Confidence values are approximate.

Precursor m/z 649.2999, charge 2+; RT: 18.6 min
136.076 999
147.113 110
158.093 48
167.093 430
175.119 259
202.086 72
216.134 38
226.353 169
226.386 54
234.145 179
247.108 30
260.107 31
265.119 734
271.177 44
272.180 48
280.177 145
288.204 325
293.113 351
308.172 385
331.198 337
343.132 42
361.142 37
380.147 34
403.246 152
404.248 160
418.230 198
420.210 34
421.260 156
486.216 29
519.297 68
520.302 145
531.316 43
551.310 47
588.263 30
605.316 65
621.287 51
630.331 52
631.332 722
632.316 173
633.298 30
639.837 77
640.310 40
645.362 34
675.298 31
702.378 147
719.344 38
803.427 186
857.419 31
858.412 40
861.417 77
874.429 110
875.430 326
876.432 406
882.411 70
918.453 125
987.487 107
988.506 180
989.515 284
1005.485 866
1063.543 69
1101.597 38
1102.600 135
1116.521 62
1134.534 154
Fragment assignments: 147.113 -> y1 +K; 234.145 -> y2 +S; 331.198 -> y3 +P; 418.230 -> y4 +S; 531.316 -> y5 +L; 645.362 -> y6 +N; 702.378 -> y7 +G; 803.427 -> y8 +T; 918.453 -> y9 +D; 1005.485 -> y10 +S; 1134.534 -> y11 +E; 293.113 -> b2 +YE; 380.147 -> b3 +S; 216.134 -> y2-H2O; 1116.521 -> y11-H2O; 265.119 -> a2; 136.076 -> Y immonium
Possible sequences:
#1 YESDTGNLSPSK [near certain, 99%]
Mods: none
Formula: C54H84N14O23
Calculated mass: 1296.5834 Da
Precursor error: +1.4 ppm
Share of listed intensity explained: 43%
Bond coverage: 11 of 11
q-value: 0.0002

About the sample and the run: The biological material was derived from Homo sapiens. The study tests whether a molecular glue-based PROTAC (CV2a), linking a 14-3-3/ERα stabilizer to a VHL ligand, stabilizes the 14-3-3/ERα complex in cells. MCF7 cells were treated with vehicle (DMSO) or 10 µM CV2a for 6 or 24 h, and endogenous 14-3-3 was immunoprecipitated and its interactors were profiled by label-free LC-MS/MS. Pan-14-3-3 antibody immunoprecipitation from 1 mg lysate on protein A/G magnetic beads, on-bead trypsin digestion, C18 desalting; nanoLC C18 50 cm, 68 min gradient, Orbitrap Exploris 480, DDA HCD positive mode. The sample: strain: MCF7; material: cells; extract: pan-14-3-3 immunoprecipitation. Enzymatic digestion was performed using trypsin. Fragmentation: HCD; instrument: Orbitrap Exploris 480.